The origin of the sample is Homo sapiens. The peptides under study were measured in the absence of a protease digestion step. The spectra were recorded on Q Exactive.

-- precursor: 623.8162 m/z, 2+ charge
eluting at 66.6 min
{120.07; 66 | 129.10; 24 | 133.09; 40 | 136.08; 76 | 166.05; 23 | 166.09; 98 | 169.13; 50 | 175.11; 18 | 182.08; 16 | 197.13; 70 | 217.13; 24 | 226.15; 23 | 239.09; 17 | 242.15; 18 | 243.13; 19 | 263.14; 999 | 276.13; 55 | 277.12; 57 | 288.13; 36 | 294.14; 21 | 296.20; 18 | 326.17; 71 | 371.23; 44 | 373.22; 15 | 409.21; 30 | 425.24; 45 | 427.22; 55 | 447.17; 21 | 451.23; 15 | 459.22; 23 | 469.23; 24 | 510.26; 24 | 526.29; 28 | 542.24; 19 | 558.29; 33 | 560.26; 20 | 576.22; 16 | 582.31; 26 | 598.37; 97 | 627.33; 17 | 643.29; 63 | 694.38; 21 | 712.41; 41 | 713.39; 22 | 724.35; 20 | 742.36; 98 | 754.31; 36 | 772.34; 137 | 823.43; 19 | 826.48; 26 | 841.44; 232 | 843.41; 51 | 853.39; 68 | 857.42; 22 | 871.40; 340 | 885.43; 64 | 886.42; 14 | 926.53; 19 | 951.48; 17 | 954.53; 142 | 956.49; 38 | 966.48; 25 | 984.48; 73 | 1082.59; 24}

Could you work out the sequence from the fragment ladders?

Precursor: m/z 623.8162; charge: 2+; neutral mass: 1245.618 Da.

Starting from a proton (1.007), the b series reads from the N-terminus:
b2 197.13: +196.12 = possibly P + V (order not shown)
b3 296.20: +99.07 = V
b4 425.24: +129.04 = E
b5 526.29: +101.05 = T
b6 627.33: +101.04 = T
b7 742.36: +115.03 = D
b8 871.40: +129.04 = E
b9 984.48: +113.08 = L/I
What is left from the last b ion to MH+ less water: 244.13 = possibly F + P, or L/I + M (order not shown)

The steps fix <gap 196.12>VETTDEL<gap 244.13>, where a mass stands for residues that they leave open. Any L could be I.

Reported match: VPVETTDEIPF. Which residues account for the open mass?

196.12: VP, 196.121 by calculation
244.13: PF, 244.121 by calculation
Total: 1245.613 Da calculated, 1245.618 Da from the precursor.

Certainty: very high, 99%
Annotated peaks: {"263.14": "y2", "871.40": "b8", "742.36": "b7", "166.09": "y1", "984.48": "b9", "326.17": "int(PVE)", "197.13": "b2", "853.39": "b8-H2O", "643.29": "int(PVETTD)", "427.22": "int(PVET)", "843.41": "a8", "169.13": "a2", "425.24": "b4", "956.49": "a9", "526.29": "b5", "966.48": "b9-H2O", "447.17": "int(ETTD)", "724.35": "b7-H2O", "243.13": "int(EI)", "296.20": "b3", "627.33": "b6"}
Likely interfering peptide: FPKPELEIQF/2 at m/z 624.34, with y2 294.14, b3 373.22, b6 712.41, b7 841.44, b8 954.53, b9 1082.59